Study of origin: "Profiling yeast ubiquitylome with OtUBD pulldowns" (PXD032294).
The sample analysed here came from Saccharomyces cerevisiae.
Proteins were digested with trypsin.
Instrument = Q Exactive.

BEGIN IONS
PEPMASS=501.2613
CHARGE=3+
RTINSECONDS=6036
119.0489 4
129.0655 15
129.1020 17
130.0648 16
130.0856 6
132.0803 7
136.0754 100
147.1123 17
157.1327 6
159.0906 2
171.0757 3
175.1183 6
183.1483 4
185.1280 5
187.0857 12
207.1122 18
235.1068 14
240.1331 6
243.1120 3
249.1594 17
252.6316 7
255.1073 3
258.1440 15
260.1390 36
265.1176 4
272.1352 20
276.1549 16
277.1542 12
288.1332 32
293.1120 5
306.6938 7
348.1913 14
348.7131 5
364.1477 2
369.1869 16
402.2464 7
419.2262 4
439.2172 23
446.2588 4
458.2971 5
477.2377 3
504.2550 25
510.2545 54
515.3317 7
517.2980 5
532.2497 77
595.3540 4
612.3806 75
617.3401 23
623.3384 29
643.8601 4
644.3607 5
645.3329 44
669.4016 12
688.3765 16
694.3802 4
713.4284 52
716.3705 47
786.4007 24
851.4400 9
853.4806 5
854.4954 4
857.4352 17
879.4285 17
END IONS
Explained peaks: y1 (147.1123); y2 (276.1549); y3 (439.2172); y4 (510.2545); y5 (623.3384); y6 (786.4007); y7 (857.4352); b2 (272.1352); b3 (369.1869); b4 (532.2497); b5 (645.3329); b6 (716.3705); b7 (879.4285); y1-H2O (129.1020); y1-NH3 (130.0856); y2-H2O (258.1440); b2-NH3 (255.1073); a4 (504.2550); a5 (617.3401); a6 (688.3765); a7 (851.4400); int(LA-CO) (157.1327); int(LA) (185.1280); int(AY-CO) (207.1122); int(AY) (235.1068); int(YL-CO) (249.1594); int(YE-CO) (265.1176); int(YL) (277.1542); int(YE) (293.1120); int(YLA) (348.1913); int(AYE) (364.1477); int(AYIA) (419.2262); imm Y (136.0754)
Peptide call: RDPYLAYIAYEK
Estimated confidence: confident, 99%
PTMs: none
Molecular formula: C71H104N16O20
Theoretical neutral mass: 1500.7613 Da
Precursor error: +0.5 ppm
Cleavages seen: 10 of 11
Source protein: Clathrin heavy chain (CHC1, P22137)
Taxon: Saccharomyces cerevisiae
Stretches of unproven order: R1-D2